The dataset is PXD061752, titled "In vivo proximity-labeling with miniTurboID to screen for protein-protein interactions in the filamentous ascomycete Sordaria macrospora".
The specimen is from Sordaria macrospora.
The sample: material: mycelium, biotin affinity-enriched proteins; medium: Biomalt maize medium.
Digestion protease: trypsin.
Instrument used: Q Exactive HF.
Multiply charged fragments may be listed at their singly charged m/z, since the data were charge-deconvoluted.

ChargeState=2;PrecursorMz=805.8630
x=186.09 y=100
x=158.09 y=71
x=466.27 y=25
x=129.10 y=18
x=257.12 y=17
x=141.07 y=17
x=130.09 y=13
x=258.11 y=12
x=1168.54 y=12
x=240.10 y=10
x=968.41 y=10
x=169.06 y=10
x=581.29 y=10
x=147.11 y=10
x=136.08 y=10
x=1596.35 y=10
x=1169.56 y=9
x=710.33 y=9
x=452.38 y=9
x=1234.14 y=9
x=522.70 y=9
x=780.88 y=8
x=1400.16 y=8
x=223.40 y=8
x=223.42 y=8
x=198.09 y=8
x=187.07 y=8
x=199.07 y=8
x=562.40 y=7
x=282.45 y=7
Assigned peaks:
y1-H2O 129.10
y1-NH3 130.09
Y immonium 136.08
y1 147.11
a2 158.09
b2-NH3 169.06
b2 186.09
int GE 187.07
b3-NH3 240.10
b3 257.12
int AGE 258.11
y4 466.27
y5 581.29
y6 710.33
y8 968.41
y10 1168.54
Peptide call: NAAGESLEEEDVGYK (near certain)
Modifications: none
Elemental formula: C67H103N17O29
Monoisotopic mass: 1609.7108 Da
Mass error: +0.4 ppm
Bonds covered: 8 of 14
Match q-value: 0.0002
Taxon: Sordaria macrospora
Precursor neutral mass: 1609.711 Da
Residues whose order the peaks leave open: N1-A2, G4-E5, S6-L7, V12-Y14